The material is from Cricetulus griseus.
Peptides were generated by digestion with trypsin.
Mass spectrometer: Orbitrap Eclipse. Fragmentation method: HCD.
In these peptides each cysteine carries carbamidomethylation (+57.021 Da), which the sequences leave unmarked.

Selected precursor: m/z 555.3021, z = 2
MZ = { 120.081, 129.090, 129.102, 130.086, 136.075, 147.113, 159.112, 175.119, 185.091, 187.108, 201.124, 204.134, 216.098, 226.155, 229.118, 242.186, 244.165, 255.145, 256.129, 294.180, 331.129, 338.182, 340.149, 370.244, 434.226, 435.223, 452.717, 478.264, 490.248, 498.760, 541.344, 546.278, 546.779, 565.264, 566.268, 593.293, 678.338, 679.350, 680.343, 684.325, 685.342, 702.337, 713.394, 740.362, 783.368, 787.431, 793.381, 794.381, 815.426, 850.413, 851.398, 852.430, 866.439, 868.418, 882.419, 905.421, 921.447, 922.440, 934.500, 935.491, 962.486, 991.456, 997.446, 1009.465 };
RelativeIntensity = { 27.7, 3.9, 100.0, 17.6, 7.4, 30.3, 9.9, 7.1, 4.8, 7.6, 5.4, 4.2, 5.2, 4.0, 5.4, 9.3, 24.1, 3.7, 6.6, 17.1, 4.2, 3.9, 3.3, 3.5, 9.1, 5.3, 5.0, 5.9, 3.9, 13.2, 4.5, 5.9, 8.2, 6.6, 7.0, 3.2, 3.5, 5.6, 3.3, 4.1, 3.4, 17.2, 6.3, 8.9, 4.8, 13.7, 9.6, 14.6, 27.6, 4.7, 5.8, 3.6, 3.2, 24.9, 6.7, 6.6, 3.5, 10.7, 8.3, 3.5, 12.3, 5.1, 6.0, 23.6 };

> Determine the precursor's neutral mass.
It comes to 1108.590 Da, via (m/z − 1.00728) × 2.

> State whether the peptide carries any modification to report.
Nope.

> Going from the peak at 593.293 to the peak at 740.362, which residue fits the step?
Subtraction gives 147.069, which matches the residue mass of phenylalanine (F) (147.068).

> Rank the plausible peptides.
LKQFDAYPK
Match probability: 0.99
Alternative assignments: none in contention

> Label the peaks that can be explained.
- 120.081: F immonium
- 129.102: y1-H2O
- 130.086: y1-NH3
- 136.075: Y immonium
- 147.113: y1
- 226.155: y2-H2O
- 242.186: b2
- 244.165: y2
- 370.244: b3
- 478.264: y4
- 490.248: y8-NH3^2+
- 498.760: y8^2+
- 593.293: y5
- 740.362: y6
- 850.413: y7-H2O
- 851.398: y7-NH3
- 866.439: b7
- 868.418: y7

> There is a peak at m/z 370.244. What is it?
m/z 370.244 is assigned as b3, that is, the first 3 residues (LKQ), charge 1+.